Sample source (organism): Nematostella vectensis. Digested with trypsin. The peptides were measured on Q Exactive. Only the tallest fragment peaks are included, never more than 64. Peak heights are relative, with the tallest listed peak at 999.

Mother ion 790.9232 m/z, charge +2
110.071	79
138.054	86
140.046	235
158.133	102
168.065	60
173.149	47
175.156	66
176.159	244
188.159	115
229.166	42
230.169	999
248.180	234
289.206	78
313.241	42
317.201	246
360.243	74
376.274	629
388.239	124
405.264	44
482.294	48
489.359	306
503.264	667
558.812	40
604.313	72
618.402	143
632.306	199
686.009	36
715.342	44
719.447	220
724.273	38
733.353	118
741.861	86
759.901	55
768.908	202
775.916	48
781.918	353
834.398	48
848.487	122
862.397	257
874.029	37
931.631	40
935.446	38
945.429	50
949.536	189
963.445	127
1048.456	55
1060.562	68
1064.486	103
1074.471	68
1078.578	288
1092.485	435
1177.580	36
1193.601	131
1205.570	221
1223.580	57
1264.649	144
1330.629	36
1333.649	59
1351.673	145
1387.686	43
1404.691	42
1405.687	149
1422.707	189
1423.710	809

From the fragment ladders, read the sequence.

For the precursor at m/z 790.9232 in charge state 2+, the neutral mass is 1579.832 Da.

Start at 19.018 (water plus a proton) and follow the y series from the C-terminus:
y1 376.274: +357.256 = K(+229.16)
y2 489.359: +113.085 = L/I
y3 618.402: +129.043 = E
y4 719.447: +101.045 = T
y5 848.487: +129.040 = E
y6 949.536: +101.049 = T
y7 1078.578: +129.042 = E
y8 1193.601: +115.023 = D
y9 1264.649: +71.048 = A
Step from the final y ion to the whole peptide (MH+): 316.19 = S with the terminal +229.16

b series read N-terminus first; origin at a proton (1.007):
b1 317.201: +316.194 = S with the terminal +229.16
b2 388.239: +71.038 = A
b3 503.264: +115.025 = D
b4 632.306: +129.042 = E
b5 733.353: +101.047 = T
b6 862.397: +129.044 = E
b7 963.445: +101.048 = T
b8 1092.485: +129.040 = E
b9 1205.570: +113.085 = L/I
Delta mass, final b ion to full peptide (MH+ minus water): 357.26 = K(+229.16)

The peptide comes out as (+229.16)-SADETETEIK(+229.16), calculated mass 1579.835 Da. Caveat: nothing in these steps tells L from I.

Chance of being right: 99%
Peak assignments:
230.169	intact tag
503.264	b3
376.274	y1
1092.485	b8
781.918	prec-H2O++
489.359	y2
1078.578	y7
862.397	b6
317.201	b1
1205.570	b9
719.447	y4
632.306	b4
949.536	y6
1264.649	y9
618.402	y3
1193.601	y8
963.445	b7
388.239	b2
848.487	y5
733.353	b5
1064.486	a8
289.206	a1
360.243	a2
604.313	a4
1060.562	y7-H2O
1074.471	b8-H2O
945.429	b7-H2O
834.398	a6
715.342	b5-H2O
935.446	a7
1177.580	a9